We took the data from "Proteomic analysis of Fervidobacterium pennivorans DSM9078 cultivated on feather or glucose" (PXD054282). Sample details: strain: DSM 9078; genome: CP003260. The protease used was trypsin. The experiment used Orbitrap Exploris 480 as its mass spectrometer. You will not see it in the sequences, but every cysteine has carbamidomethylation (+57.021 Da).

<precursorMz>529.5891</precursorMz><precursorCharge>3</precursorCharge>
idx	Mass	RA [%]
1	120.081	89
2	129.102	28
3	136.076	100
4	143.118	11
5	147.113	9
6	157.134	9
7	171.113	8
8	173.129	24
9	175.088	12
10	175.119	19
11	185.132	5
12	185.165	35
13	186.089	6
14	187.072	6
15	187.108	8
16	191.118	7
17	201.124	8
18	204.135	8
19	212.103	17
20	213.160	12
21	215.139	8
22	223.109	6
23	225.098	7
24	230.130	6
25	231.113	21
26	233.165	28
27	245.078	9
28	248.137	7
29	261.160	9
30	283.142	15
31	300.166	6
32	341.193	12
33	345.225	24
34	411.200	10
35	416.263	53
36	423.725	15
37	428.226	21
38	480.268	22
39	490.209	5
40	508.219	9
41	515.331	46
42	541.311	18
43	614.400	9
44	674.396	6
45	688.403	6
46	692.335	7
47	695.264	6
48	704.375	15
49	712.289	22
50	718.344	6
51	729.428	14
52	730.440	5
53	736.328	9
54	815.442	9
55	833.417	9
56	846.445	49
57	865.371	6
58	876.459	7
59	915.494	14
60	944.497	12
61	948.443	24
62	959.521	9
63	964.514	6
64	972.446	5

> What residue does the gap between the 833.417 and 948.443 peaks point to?
It works out to 115.026, which fits aspartate (D) (residue mass 115.027).

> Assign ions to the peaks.
ion	m/z
y1 +K	147.11
y2 +G	204.14
y3 +H	341.19
y4 +S	428.23
y5 +L	541.31
y6 +Y	704.38
y7 +E	833.42
y8 +D	948.44
y1-H2O	129.10
y2-NH3	187.11
b4-H2O	508.22
b6-H2O	736.33
b7-H2O	865.37
a2	248.14
a3	411.20
imm F	120.08
imm Y	136.08

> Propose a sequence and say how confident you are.
QFYSIDEYLSHGK [secure, 99%]

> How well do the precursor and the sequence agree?
Compared with the calculated m/z (529.5877), the error amounts to +2.6 ppm.